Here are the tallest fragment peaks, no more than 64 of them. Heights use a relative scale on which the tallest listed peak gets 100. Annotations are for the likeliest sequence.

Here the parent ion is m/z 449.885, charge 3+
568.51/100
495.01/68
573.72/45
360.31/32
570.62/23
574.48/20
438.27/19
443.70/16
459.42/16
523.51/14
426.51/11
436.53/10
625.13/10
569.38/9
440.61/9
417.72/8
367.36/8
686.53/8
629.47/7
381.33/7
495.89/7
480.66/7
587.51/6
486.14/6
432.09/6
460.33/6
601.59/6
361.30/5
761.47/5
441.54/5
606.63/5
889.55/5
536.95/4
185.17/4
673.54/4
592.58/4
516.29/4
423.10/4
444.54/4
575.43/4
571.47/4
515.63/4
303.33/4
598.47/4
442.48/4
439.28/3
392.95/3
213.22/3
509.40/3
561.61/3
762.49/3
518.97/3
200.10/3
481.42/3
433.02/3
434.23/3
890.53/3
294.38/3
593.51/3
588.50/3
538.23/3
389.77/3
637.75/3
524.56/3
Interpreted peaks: y(3) +GAR = 303.33; y(4) +G = 360.31; y(5) +V = 459.42; y(6)^2 +Q = 294.38; b(6) = 598.47; b(7) +Y = 761.47; b(8) +Q = 889.55; b(9)^2 +V = 495.01; b(10)^2 +G = 523.51; b(8)-18^2 = 436.53; y(4) M+1 = 361.30; y(5) M+1 = 460.33; b(7) M+1 = 762.49; b(8) M+1 = 890.53
Match: DRPDGGYQVGGAR
Confidence in the match: 99%
Chemical formula: C55H86N20O20
Cleavages seen: 5 of 12
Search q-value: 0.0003
Protein's organism: Selaginella moellendorffii

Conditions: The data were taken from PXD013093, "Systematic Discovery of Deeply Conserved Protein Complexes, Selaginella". The sample was taken from Selaginella moellendorffii. Experimental condition: run type: fraction series; material: green tissue; extract: native protein extract, size exclusion chromatography; fraction: SEC fraction 06. Proteins were digested with trypsin. Instrument of acquisition: Orbitrap Fusion Lumos. Fragment masses are of low resolution, good to about 0.5 m/z.